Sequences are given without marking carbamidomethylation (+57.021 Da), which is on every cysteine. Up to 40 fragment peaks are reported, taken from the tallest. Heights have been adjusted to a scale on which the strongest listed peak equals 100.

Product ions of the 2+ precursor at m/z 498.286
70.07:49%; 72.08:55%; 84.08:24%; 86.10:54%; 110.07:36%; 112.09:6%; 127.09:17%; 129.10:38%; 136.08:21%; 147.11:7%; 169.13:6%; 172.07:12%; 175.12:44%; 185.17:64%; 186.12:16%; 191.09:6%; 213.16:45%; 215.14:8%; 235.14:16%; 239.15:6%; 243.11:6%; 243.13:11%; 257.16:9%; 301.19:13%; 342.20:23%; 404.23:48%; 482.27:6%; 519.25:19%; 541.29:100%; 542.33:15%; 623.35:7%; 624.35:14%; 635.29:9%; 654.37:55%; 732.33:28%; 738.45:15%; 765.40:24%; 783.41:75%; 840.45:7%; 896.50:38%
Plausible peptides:
1. VLELHGTAR (0.99)
Modified residues: none
Elemental formula: C43H74N14O13
Theoretical neutral mass: 994.5560 Da
Backbone bonds with an ion: 6 of 8
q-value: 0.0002
From protein: protein acetyllysine N-acetyltransferase (cobB2, A0ABY3YWA5)
Location: 121-129
Protein's organism: Streptomyces rimosus
Measured neutral mass: 994.557 Da
Order not shown by the fragments: G6-A8
Annotated peaks:
immonium V: 72.08
immonium L/I: 86.10
immonium H: 110.07
immonium R-NH3: 112.09
y1+: 175.12
a2+: 185.17
b2+: 213.16
int LE-CO: 215.14
int LE: 243.13
b3+: 342.20
y4+: 404.23
y5+: 541.29
y6+: 654.37
y7-H2O+: 765.40
y7+: 783.41
y8+: 896.50

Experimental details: The origin of the sample is Streptomyces rimosus subsp. rimosus. The sample: material: cells. The proteins had been digested by trypsin. Note that the instrument was Q Exactive HF. Processing: isotope clusters collapsed and converted to charge 1; other peaks left as measured.